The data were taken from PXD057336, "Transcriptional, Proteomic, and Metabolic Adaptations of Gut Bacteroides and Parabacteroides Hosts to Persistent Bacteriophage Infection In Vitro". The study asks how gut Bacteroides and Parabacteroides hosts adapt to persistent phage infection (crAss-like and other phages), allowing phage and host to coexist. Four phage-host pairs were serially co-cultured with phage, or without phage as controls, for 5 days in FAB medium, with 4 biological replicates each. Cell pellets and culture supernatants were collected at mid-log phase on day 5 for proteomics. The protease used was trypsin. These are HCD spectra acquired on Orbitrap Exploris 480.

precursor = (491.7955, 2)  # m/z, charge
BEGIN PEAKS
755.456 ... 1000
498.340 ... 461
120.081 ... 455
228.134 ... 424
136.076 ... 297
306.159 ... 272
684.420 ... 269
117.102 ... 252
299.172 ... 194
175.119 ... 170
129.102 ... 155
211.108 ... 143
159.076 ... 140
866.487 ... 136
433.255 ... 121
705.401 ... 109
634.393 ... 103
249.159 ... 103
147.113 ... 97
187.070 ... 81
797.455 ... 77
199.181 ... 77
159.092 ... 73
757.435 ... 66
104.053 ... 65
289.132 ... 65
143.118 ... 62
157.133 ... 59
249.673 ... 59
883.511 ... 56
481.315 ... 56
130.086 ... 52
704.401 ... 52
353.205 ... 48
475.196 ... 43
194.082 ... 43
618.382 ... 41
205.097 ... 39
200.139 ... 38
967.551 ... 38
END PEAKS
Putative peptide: VQAWPLIR - 99%
PTMs: none; Molecular formula: C47H75N13O10; Calculated monoisotopic mass: 981.5760 Da; Share of listed intensity explained: 51%; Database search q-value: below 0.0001; Precursor neutral mass: 981.576 Da; Residues the ladder does not order: P5-I7
Annotated peaks: 755.456 (y6+) | 498.340 (y4+) | 228.134 (b2+) | 684.420 (y5+) | 299.172 (b3+) | 175.119 (y1+) | 211.108 (b2-NH3+) | 866.487 (y7-NH3+) | 159.092 (imm W) | 249.673 (y4++) | 883.511 (y7+) | 481.315 (y4-NH3+) | 200.139 (a2+)